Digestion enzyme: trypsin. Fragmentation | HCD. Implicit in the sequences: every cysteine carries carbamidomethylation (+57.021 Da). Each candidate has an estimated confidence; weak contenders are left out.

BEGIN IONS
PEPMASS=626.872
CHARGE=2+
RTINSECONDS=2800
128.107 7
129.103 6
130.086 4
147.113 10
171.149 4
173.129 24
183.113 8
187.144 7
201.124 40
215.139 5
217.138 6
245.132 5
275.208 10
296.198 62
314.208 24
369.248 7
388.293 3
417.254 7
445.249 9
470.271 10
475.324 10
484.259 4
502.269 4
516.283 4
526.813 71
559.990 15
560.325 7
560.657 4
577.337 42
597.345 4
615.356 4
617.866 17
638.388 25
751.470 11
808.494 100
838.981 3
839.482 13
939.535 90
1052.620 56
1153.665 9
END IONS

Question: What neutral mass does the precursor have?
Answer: 1251.729 Da, the result of (m/z minus 1.00728) times 2.

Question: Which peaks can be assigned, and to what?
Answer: 147.11 = y1, 275.21 = y2, 388.29 = y3, 475.32 = y4, 638.39 = y5, 751.47 = y6, 808.49 = y7, 939.54 = y8, 470.27 = y8^2, 1052.62 = y9, 526.81 = y9^2, 1153.67 = y10, 577.34 = y10^2, 201.12 = b2, 314.21 = b3, 445.25 = b4, 502.27 = b5, 615.36 = b6, 129.10 = y1-H2O, 130.09 = y1-NH3, 183.11 = b2-H2O, 296.20 = b3-H2O, 484.26 = b5-H2O, 597.35 = b6-H2O, 173.13 = a2, 417.25 = a4, 617.87 = parent-H2O^2, 187.14 = int(TI-CO), 215.14 = int(TI), 217.14 = int(IM-CO), 245.13 = int(IM)

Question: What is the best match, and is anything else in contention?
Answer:
- VTIMGIYSIKK - near certain, 99%